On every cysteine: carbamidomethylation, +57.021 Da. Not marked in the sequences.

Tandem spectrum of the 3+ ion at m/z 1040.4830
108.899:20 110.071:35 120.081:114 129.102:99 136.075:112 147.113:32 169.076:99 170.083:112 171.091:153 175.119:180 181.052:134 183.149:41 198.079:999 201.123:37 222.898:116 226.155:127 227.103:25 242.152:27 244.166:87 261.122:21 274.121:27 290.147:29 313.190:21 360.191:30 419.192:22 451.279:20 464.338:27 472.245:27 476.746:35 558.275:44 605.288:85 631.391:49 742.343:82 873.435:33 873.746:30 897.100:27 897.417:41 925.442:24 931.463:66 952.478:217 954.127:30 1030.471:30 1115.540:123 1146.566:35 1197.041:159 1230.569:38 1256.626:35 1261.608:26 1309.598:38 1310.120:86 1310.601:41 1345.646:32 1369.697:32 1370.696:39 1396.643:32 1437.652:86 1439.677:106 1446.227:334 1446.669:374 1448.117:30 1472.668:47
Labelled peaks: y1 +R = 175.12 | y2 +D = 290.15 | y3 +E = 419.19 | y5 +SV = 605.29 | y6 +H = 742.34 | y8 +PI = 952.48 | y8(2+) = 476.75 | y9 +Y = 1115.54 | y9(2+) = 558.28 | y10 +D = 1230.57 | y12 +NQ = 1472.67 | y20(2+) = 1197.04 | y22(2+) +PK = 1309.60 | y25-NH3(2+) = 1437.65 | H immonium = 110.07 | Y immonium = 136.08
Possible peptides:
1. [Acetyl]-WTTAPKPTMADELYNQDYPIHSVEDR (0.90)
Modifications: acetylation on the N-terminus | Monoisotopic mass: 3118.4342 Da | Error: -2.3 ppm

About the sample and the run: Taxon: Homo sapiens. Sample conditions: material: liver tissue; method: LC-MS/MS, Q Exactive HF. Peptides were produced with trypsin as the protease. Fragmented by HCD.